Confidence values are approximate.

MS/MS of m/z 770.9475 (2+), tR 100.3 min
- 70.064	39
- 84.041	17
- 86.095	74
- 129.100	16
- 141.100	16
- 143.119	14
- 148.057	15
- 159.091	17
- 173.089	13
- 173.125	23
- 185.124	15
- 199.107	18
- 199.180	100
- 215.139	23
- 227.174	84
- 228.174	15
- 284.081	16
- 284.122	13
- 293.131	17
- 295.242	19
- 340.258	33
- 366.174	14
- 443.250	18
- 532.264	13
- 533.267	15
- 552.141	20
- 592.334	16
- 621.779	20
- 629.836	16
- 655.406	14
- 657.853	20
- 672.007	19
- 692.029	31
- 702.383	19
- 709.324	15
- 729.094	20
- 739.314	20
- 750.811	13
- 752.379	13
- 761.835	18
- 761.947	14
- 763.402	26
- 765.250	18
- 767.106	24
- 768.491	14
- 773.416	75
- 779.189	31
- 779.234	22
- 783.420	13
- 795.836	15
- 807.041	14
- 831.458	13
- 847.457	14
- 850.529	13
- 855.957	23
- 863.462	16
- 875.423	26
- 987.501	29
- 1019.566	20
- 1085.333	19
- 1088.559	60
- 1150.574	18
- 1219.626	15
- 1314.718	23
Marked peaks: y4 532.264, y6 702.383, y7 773.416, y9 987.501, y10 1088.559, y12 1314.718, y12^2 657.853, b2 227.174, b3 340.258, b7 768.491, a2 199.180, p-18^2 761.947, internal LLTD 443.250, immonium L/I 86.095
Potential peptides:
#1 LILLTDVAGILEDR (99%)
PTMs: none
Error: -4.4 ppm
Share of listed intensity explained: 39%
Bonds covered: 7 of 13
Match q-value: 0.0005
From protein: acetylglutamate kinase (L484_014915, W9QZE4)
Location: 268-281
Residues whose order the peaks leave open: D6-V7, G9-I10, L11-R14

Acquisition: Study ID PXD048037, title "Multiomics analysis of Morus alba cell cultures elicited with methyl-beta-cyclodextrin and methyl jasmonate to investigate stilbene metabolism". Sample species: Morus alba. Morus alba cell suspension cultures were elicited with methyl-beta-cyclodextrin plus methyl jasmonate to study stilbene biosynthesis. Elicited and control cultures were sampled over a time course, and label-free proteomics was run at 24, 48 and 72 hours alongside RNA-seq used to reannotate the genome. Experimental condition: material: suspension culture cells; extract: total protein, phenol extraction, tryptic digest. The peptides come from proteins digested with trypsin. The mass spectrometer used was 6550 iFunnel Q-TOF LC/MS, with CID as the fragmentation method.